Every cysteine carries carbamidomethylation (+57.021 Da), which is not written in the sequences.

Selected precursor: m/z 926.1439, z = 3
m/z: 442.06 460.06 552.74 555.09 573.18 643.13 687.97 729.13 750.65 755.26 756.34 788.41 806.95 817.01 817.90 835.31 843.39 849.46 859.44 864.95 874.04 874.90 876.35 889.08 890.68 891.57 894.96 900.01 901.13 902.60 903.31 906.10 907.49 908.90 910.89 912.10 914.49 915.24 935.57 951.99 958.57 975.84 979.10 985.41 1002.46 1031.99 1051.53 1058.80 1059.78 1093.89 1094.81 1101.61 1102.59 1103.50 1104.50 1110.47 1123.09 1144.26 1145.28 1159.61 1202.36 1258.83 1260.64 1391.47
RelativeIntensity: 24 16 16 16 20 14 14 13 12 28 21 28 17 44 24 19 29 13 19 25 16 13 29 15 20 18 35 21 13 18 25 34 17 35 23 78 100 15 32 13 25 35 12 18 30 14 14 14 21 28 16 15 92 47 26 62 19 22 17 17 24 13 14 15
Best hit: no reliable match
Measured neutral mass: 2775.410 Da

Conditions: For digestion, trypsin was used. The fragments were produced by CID. Expect fragment mass errors of up to 0.5 m/z.